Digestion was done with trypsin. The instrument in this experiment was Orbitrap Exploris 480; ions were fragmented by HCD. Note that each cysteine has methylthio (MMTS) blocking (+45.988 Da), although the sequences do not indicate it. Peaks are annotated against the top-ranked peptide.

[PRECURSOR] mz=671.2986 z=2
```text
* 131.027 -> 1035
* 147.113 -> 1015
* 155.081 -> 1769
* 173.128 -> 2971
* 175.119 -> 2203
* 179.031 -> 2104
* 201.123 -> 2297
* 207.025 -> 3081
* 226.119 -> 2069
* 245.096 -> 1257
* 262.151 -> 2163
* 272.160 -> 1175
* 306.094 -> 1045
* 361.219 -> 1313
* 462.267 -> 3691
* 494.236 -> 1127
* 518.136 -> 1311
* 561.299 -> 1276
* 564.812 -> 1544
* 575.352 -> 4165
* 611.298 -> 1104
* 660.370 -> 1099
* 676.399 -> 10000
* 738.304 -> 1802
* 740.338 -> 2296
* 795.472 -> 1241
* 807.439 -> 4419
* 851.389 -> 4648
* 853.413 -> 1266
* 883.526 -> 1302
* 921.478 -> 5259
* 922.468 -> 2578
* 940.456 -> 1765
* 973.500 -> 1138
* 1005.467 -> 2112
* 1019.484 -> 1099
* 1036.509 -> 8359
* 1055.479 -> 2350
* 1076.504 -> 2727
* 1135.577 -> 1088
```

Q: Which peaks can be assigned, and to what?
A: 175.119 is y1 +R, 262.151 is y2 +S, 361.219 is y3 +V, 462.267 is y4 +T, 575.352 is y5 +L, 676.399 is y6 +T, 807.439 is y7 +M, 921.478 is y8 +N, 1036.509 is y9 +D, 1135.577 is y10 +V, 207.025 is b2 +GC, 306.094 is b3 +V, 1019.484 is y9-17, 518.136 is b5-17, 179.031 is a2, 173.128 is int TV-28, 201.123 is int TV

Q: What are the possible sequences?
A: GCVDNMTLTVSR
Probability: 90%

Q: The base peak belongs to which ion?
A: That peak, m/z 676.399, is y6: the last 6 residues (TLTVSR), charge 1+.

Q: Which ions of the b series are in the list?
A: b2 and b3.

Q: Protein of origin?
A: PDZ and LIM domain protein 1 (Pdlim1, P52944), residues 72 to 83.

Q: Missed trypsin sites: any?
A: None.